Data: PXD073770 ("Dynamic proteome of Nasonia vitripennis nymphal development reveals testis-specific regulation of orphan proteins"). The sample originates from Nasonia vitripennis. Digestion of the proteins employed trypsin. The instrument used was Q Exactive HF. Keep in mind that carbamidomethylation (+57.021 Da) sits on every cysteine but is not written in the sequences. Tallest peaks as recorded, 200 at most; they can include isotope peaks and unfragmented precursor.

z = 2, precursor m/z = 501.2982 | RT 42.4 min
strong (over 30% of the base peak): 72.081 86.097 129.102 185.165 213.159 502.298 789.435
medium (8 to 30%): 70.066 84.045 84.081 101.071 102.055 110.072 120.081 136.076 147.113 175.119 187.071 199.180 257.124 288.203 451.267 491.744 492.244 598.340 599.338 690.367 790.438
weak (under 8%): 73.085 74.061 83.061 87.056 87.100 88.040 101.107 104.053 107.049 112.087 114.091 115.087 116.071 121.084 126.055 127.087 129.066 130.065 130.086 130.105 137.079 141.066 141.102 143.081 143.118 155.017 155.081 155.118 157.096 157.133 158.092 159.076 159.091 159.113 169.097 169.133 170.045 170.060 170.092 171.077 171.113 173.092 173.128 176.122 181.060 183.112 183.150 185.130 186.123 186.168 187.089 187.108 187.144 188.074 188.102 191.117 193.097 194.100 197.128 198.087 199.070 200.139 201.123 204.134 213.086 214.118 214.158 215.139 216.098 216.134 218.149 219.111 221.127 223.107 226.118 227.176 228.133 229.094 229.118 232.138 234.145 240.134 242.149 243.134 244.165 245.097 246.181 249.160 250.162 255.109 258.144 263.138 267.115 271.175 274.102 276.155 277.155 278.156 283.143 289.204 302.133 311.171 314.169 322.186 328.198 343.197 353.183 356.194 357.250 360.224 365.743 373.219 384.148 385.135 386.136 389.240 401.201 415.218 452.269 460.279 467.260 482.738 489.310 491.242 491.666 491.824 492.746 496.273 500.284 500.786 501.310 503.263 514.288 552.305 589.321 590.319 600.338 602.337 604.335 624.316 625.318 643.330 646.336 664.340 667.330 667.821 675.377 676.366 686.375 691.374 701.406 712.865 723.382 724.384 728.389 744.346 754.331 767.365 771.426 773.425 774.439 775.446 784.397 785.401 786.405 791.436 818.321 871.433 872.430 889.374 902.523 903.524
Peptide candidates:
* VIVTEALEK [0.99]
Modified residues: none
Chemical formula: C45H80N10O15
Monoisotopic mass: 1000.5805 Da
Mass error: +1.4 ppm
Matched intensity: 47%
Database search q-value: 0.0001
Measured neutral mass: 1000.582 Da
Fragment annotation: 86.097 is imm. L/I; 185.165 is a(2); 72.081 is imm. V; 129.102 is y(1)-H2O; 789.435 is y(7); 213.159 is b(2); 84.081 is imm. K-NH3; 147.113 is y(1); 690.367 is y(6); 790.438 is y(7) 13C; 84.045 is imm. E-H2O; 102.055 is imm. E; 130.086 is y(1)-NH3; 201.123 is internal-VT; 589.321 is y(5); 186.168 is a(2) 13C; 276.155 is y(2); 691.374 is y(6) 13C; 157.133 is internal-AL-CO; 258.144 is y(2)-H2O; 87.100 is imm. L/I 13C; 401.201 is internal-VTEA; 460.279 is y(4); 185.130 is internal-AL; 389.240 is y(3); 173.128 is internal-VT-CO; 302.133 is internal-TEA; 215.139 is internal-LE-CO; 183.112 is internal-VT-H2O; 74.061 is imm. T; 415.218 is internal-TEAL; 130.105 is y(1)-H2O 13C; 902.523 is y(8); 314.169 is internal-EAL; 73.085 is imm. V 13C; 101.107 is imm. K; 903.524 is y(8) 13C; 771.426 is y(7)-H2O; 791.436 is y(7) 13C2; 590.319 is y(5) 13C; 243.134 is internal-LE